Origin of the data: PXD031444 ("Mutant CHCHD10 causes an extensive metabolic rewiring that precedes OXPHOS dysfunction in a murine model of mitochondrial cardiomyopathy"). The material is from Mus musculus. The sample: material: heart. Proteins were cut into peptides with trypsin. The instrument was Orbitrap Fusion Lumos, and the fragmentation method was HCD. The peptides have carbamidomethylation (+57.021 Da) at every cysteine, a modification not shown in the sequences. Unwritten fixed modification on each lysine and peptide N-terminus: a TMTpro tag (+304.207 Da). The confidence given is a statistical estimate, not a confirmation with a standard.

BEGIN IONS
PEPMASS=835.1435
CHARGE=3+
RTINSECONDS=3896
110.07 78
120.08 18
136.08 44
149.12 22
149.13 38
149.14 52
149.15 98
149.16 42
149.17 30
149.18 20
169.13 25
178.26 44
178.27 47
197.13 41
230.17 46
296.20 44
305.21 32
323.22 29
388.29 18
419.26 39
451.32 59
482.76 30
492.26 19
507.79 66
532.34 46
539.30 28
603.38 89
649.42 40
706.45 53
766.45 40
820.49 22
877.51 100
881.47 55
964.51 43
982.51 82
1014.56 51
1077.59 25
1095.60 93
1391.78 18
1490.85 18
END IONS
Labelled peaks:
110.07  immonium H
136.08  immonium Y
169.13  int. PV-CO
197.13  int. PV
296.20  int. PVV
305.21  cleaved tag
419.26  b1
451.32  y1
507.79  y7++
532.34  b2
603.38  b3
649.42  y3
706.45  y4
766.45  b4
820.49  y5
877.51  y6
881.47  b5
964.51  b6-H2O
982.51  b6
1014.56  y7
1077.59  b7-H2O
1095.60  b7
1391.78  y11-NH3
Candidate sequences:
1. NLAYDTLPVVVHGNGPTK (99%)
Modifications: only the fixed ones; Calculated monoisotopic mass: 2502.4092 Da; Mass error: -0.2 ppm; Backbone bonds with an ion: 13 of 17; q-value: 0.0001; Neutral mass: 2502.409 Da; Order not shown by the fragments: P8-V11, P16-T17